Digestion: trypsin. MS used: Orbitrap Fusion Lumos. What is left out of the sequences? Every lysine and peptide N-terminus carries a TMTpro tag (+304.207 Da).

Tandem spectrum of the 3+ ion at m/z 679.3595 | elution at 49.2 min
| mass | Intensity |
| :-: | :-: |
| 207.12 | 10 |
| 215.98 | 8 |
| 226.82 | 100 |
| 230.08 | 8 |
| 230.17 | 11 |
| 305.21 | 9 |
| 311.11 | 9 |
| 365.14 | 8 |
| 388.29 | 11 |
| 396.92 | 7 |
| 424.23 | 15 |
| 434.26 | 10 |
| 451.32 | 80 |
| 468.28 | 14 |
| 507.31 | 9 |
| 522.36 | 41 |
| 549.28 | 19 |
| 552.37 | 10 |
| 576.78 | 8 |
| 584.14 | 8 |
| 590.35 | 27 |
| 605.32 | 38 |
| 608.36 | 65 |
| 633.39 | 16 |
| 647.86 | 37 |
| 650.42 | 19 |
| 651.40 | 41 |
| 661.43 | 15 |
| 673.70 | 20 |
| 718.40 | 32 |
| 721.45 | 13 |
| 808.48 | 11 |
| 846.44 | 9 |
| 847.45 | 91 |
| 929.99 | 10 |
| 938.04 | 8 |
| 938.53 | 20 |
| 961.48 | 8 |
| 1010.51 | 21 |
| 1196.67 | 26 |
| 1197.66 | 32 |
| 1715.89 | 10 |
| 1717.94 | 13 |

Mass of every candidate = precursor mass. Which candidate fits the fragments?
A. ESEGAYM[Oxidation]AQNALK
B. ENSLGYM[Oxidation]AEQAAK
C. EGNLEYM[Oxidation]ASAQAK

Option C, EGNLEYM[Oxidation]ASAQAK. Number of matched b and y ions: 2 for A, 4 for B and 10 for C.

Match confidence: confident, 99%
Peak assignments: y(1) 451.32 | y(2) 522.36 | y(3) 650.42 | y(4) 721.45 | y(5) 808.48 | b(1) 434.26 | b(3) 605.32 | b(4) 718.40 | b(5) 847.45 | b(6) 1010.51 | y(3)-17 633.39 | whole tag 305.21